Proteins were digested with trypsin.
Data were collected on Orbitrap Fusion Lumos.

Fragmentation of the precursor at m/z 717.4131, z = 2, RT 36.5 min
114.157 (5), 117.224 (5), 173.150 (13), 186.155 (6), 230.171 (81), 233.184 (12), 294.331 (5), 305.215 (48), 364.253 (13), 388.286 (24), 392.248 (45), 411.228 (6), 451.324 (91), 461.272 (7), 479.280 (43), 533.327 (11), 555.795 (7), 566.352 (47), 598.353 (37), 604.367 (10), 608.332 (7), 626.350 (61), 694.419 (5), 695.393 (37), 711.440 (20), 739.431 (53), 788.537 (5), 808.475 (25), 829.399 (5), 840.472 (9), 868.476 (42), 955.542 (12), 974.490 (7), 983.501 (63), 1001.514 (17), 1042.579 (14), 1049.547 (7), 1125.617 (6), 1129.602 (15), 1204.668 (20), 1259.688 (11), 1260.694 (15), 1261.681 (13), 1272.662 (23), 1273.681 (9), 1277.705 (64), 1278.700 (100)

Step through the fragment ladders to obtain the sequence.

For precursor m/z 717.4131 and charge 2+: neutral mass 1432.812 Da.

Stepping through the y ions from the C-terminus, beginning from water plus a proton (19.018):
y1 451.324: +432.306 = K(+304.21)
y2 566.352: +115.028 = D
y3 695.393: +129.041 = E
y4 808.475: +113.082 = L/I
y5 955.542: +147.067 = F
y6 1042.579: +87.037 = S
MH+ minus the last y ion: 391.24 = S with the terminal +304.21

b ions in order from the N-terminus, measured from a proton (1.007):
b1 392.248: +391.241 = S with the terminal +304.21
b2 479.280: +87.032 = S
b3 626.350: +147.070 = F
b4 739.431: +113.081 = L/I
b5 868.476: +129.045 = E
b6 983.501: +115.025 = D
From the end of the b ladder to the whole peptide (MH+, less water): 432.31 = K(+304.21)

Match = [+304.2071]-SSFLEDK[+304.2071], mass (calc.) = 1432.806 Da. Note that the steps do not separate L from I.

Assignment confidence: secure
Peak identities: 451.324 y1, 983.501 b6, 626.350 b3, 739.431 b4, 305.215 intact tag, 566.352 y2, 392.248 b1, 479.280 b2, 868.476 b5, 598.353 a3, 695.393 y3, 808.475 y4, 711.440 a4, 1042.579 y6, 364.253 a1, 955.542 y5, 461.272 b2-H2O, 608.332 b3-H2O